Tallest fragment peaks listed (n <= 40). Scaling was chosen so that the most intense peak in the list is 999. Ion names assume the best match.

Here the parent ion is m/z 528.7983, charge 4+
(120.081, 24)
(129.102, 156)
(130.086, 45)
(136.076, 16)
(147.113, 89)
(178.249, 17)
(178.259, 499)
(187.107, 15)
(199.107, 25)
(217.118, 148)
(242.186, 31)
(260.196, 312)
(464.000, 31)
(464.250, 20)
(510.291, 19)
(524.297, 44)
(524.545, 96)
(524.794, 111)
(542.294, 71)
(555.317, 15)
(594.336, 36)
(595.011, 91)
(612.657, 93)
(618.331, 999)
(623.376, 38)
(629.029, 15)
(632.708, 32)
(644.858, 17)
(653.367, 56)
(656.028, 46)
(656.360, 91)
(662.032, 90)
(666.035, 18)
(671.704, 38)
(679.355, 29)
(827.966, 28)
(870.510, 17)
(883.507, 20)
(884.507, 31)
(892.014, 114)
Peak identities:
- 147.113: y1
- 260.196: y2
- 653.367: y11(2+)
- 671.704: y16(3+)
- 679.355: b5
- 542.294: b13(3+)
- 618.331: b15(3+)
- 656.028: b16(3+)
- 129.102: y1-H2O
- 130.086: y1-NH3
- 242.186: y2-H2O
- 644.858: y11-NH3(2+)
- 524.297: prec-H2O(4+)
- 524.545: prec-NH3(4+)
- 120.081: immonium F
- 136.076: immonium Y
- 524.794: prec-NH3(4+)+i
- 656.360: b16(3+)+i
Best hit: VERFFKGYGRIRDIDLK - highly likely
Formula: C97H154N28O25
Monoisotopic mass: 2111.1640 Da
Bond coverage: 6 of 16
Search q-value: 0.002
Protein's organism: Homo sapiens
Stretches of unproven order: E2-F5, G7-D13, I14-D15

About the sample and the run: The specimen is from Homo sapiens. Sample conditions: material: brain tumor tissue; clinical group: medulloblastoma; extract: HLA class II immunoprecipitation (Tü39 and L243). These peptides were analyzed without prior protease digestion. Mass spectrometer Orbitrap Fusion Lumos, fragmentation HCD.